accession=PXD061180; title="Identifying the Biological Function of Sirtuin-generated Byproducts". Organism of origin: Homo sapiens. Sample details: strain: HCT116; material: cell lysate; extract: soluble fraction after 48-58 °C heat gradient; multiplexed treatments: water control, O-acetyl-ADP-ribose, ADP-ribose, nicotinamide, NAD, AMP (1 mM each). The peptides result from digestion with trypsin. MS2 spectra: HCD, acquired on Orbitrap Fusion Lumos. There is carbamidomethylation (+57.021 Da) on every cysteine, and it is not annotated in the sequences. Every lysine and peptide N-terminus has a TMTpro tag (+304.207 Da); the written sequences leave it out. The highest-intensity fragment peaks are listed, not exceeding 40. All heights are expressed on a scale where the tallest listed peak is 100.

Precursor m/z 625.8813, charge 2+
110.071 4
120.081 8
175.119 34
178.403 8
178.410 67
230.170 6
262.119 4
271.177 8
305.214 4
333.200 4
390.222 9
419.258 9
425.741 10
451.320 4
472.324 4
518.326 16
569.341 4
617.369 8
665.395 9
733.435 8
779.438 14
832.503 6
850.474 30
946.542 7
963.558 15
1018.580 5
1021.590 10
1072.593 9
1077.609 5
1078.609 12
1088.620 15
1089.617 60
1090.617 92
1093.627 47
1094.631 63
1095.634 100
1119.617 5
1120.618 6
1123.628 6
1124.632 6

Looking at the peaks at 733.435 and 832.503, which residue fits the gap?
Gap: 99.068 | Match: valine (V) | Residue mass: 99.068

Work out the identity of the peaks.
175.119: y1 +R, 472.324: y4 +ALI, 733.435: y6 +FN, 832.503: y7 +V, 419.258: b1 +N, 518.326: b2 +V, 665.395: b3 +F, 779.438: b4 +N, 850.474: b5 +A, 963.558: b6 +L, 271.177: y2-NH3, 569.341: y5-NH3, 617.369: precursor-NH3^2, 120.081: F immonium, 305.214: whole tag

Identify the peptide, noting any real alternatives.
  NVFNALIR, 99%

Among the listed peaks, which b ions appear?
b1, b2, b3, b4, b5 and b6.